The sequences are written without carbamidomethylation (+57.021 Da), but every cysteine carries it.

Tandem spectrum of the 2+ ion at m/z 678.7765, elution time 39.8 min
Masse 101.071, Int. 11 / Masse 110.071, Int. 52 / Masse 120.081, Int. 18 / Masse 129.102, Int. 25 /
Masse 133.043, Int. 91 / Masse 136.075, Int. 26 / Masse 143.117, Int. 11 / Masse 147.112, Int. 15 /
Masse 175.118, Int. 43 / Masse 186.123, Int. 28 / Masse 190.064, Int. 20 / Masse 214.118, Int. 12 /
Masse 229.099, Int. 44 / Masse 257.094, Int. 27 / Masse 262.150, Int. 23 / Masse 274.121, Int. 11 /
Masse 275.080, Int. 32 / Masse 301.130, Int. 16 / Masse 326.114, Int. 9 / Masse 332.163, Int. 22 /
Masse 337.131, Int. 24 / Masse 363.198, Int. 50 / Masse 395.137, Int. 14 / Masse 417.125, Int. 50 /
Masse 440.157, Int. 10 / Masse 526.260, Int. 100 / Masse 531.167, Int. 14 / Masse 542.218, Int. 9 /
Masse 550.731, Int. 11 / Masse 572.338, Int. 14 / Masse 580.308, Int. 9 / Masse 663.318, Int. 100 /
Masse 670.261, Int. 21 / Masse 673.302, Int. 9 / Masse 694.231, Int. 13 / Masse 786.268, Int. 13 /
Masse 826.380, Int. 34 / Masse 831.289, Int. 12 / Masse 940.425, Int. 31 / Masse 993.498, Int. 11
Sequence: no confident match
Precursor neutral mass: 1355.538 Da

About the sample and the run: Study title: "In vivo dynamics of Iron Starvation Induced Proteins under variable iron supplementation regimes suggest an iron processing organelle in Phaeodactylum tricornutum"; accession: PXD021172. The specimen is from Phaeodactylum tricornutum. Sample details: material: cells. Digestion of the proteins employed trypsin. Run on Q Exactive Plus.